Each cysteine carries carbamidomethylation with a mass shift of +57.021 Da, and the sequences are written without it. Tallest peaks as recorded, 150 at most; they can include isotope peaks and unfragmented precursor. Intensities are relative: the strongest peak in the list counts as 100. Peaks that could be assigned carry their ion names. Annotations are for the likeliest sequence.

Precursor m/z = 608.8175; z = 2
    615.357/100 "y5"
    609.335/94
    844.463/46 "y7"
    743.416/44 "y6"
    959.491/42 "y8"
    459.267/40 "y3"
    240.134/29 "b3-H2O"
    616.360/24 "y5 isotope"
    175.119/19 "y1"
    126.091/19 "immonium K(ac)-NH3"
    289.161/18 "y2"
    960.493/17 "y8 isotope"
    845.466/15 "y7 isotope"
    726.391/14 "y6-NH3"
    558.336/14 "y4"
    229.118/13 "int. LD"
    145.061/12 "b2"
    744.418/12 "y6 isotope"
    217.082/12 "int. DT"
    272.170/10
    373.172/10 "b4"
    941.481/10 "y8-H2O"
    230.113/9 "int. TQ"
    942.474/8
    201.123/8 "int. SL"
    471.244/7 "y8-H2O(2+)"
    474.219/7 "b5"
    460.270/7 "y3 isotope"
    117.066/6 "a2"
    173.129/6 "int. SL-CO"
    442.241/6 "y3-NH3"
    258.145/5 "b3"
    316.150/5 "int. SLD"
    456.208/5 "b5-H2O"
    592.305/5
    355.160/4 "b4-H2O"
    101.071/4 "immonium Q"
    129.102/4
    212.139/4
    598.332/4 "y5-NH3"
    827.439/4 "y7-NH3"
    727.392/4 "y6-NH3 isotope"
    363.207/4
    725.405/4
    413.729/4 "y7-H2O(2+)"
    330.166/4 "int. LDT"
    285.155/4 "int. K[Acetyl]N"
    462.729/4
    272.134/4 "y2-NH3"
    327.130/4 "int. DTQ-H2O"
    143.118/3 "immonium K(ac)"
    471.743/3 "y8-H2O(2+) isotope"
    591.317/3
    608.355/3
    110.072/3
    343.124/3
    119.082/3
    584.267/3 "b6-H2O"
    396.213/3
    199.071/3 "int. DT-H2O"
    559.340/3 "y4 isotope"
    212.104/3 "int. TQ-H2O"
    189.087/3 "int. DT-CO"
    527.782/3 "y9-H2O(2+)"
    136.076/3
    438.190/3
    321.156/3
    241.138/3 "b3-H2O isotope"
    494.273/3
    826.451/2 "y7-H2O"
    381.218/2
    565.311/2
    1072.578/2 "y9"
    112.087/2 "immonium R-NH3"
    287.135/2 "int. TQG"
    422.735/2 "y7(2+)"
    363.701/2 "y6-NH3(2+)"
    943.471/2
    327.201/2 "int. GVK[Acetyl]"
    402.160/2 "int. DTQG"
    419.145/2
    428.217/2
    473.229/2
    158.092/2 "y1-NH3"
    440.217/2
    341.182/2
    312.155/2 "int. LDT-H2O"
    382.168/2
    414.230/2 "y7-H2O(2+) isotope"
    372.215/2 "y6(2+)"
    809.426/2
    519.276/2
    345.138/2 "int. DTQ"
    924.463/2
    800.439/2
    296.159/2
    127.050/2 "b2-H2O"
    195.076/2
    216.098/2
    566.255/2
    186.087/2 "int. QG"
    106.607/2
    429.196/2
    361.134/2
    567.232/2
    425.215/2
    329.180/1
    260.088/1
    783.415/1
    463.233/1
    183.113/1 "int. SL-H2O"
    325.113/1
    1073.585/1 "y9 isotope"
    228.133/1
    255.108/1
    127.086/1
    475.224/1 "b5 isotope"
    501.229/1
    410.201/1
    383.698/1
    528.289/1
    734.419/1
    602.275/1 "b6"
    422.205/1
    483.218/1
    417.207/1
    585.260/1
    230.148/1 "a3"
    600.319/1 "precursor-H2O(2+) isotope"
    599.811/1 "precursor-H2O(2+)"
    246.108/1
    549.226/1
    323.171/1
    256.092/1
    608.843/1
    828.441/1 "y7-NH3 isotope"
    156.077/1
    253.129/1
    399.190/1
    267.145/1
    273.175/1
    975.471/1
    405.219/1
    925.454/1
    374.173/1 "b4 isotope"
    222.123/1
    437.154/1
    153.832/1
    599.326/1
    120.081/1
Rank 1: GSLDTQGVK[Acetyl]NR (99%)
Mods: acetylation on K9; Chemical formula: C49H85N17O19; Precursor error: -0.3 ppm; Backbone bonds with an ion: 9 of 10; Protein: Small ribosomal subunit protein uS12 (rpsL, P0A4A3); Location: 100-110; Organism: Streptomyces coelicolor; Neutral mass: 1215.620 Da

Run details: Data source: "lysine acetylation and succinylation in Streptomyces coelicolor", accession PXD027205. Species sampled: Streptomyces coelicolor. Sample details: strain: M145; material: mycelium cells; medium: TSB with 50 mM glucose; time: log phase, 2 days. The peptides result from digestion with trypsin. Run on Q Exactive HF-X, fragmented with HCD.